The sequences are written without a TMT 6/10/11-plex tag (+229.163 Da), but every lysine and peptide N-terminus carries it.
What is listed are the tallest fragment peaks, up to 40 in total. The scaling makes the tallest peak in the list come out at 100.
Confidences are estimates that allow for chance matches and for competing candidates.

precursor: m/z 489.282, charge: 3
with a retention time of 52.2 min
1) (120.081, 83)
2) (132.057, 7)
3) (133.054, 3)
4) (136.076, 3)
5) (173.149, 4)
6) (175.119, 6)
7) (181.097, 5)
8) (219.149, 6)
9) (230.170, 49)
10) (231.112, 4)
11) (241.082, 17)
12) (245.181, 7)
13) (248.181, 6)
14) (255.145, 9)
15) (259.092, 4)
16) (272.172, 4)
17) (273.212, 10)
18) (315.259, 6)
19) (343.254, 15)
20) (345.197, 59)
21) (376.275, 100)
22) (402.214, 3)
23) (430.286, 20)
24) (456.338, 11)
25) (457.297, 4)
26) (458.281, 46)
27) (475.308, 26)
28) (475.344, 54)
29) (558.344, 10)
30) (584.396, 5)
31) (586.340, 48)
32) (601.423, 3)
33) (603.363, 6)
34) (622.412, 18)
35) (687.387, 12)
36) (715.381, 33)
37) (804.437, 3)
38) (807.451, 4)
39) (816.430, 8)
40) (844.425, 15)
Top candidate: DLQEEFVK (high)
Mods: only the fixed ones | Theoretical neutral mass: 1464.8230 Da | Matched intensity: 78% | Bonds covered: 7 of 7 | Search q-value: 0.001 | Measured neutral mass: 1464.824 Da | Order not fixed by the main ion series: none
Interpreted peaks: immonium F 120.081, intact tag 230.170, internal EE-H2O 241.082, internal EE 259.092, b1 345.197, y1 376.275, a2 430.286, b2 458.281, y2 475.344, a3 558.344, b3 586.340, y3 622.412, a4 687.387, b4 715.381, a5 816.430, b5 844.425

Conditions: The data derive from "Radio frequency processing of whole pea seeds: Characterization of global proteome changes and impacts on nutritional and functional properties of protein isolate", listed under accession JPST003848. The sample originates from Lathyrus oleraceus subsp. oleraceus. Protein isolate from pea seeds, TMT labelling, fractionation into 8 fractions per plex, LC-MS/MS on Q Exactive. Sample conditions: material: seed protein isolate. The proteins were cleaved with trypsin. Precursors were fragmented using HCD; instrument: Q Exactive.